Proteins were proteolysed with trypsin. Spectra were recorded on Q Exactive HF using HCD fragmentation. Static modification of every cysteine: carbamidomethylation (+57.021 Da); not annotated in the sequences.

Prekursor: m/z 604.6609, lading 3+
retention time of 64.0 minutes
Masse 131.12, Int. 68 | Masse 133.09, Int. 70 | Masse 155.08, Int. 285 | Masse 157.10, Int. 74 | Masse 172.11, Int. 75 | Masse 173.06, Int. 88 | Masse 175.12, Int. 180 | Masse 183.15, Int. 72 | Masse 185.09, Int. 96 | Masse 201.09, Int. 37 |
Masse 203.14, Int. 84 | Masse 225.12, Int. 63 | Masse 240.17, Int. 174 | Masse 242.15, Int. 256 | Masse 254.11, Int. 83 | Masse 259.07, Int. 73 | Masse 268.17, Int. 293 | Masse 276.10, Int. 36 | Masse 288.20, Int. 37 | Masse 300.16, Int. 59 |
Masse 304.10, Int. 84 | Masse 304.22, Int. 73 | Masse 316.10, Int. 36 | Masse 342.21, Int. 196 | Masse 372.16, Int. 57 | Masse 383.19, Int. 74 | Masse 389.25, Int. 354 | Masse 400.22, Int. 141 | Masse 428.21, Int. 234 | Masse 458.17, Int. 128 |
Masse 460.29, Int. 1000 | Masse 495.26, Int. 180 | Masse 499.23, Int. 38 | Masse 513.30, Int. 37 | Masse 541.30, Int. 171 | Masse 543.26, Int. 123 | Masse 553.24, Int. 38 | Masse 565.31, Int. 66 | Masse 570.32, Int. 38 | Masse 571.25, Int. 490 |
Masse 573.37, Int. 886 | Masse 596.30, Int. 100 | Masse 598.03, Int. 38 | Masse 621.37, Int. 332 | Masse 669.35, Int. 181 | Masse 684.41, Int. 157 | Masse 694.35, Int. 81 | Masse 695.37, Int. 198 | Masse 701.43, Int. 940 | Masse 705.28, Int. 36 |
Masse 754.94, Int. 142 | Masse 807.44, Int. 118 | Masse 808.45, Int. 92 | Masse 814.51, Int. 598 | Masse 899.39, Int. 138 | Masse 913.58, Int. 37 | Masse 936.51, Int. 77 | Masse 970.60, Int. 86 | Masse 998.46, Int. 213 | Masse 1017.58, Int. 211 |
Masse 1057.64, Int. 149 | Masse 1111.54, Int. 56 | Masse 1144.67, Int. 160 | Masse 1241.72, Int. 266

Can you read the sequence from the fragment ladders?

With m/z 604.6609 and charge 3+, the precursor has a neutral mass of 1810.961 Da.

y fragments, read from the C-terminus, starting with one water and one proton (19.018):
y1 175.12: +156.10 = R
y2 288.20: +113.08 = L/I
y3 389.25: +101.05 = T
y4 460.29: +71.04 = A
y5 573.37: +113.08 = L/I
y6 701.43: +128.06 = Q
y7 814.51: +113.08 = L/I
y8 913.58: +99.07 = V
y9 970.60: +57.02 = G
y10 1057.64: +87.04 = S
y11 1144.67: +87.03 = S
y12 1241.72: +97.05 = P
MH+ minus the last y ion: 570.25 = residues left unassigned

The b-ion series, read from the N-terminus, with a start of 1.007 (one proton):
b2 173.06: +172.05 = a gap that could be D + G
b3 304.10: +131.04 = M
b5 458.17: +154.07 = a gap that could be G + P
b6 571.25: +113.08 = L/I
b 899.39: +328.14 = residues left unassigned
b 998.46: +99.07 = V
b 1111.54: +113.08 = L/I

Putting the steps together: [172.05 Da]M[154.07 Da]LPSSGVLQLATLR. This is not a full sequence. Mass does not tell L from I, so L stands for either.

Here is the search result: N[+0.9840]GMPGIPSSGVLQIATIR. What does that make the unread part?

172.05: N[+0.9840]G, 172.048 by calculation
154.07: PG, 154.074 by calculation
Its calculated mass is 1810.961 Da, and the precursor gives 1810.961.

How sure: secure
Peak identities: y4 460.29, y6 701.43, y5 573.37, y7 814.51, b6 571.25, y3 389.25, y12^2 621.37, int(PGI) 268.17, int(PG) 155.08, y12 1241.72, int(LQ) 242.15, int(PSSGV) 428.21, b11 998.46, y6-H2O^2 342.21, y1 175.12, int(PSSGVL) 541.30, y11 1144.67, y6-NH3 684.41, y10 1057.64, y15^2 754.94, b10 899.39, b5 458.17, a6 543.26, int(PS) 185.09, b2 173.06, y9 970.60, b3 304.10, int(GV) 157.10, b12 1111.54, b6-H2O 553.24, y2 288.20, y8 913.58, a3 276.10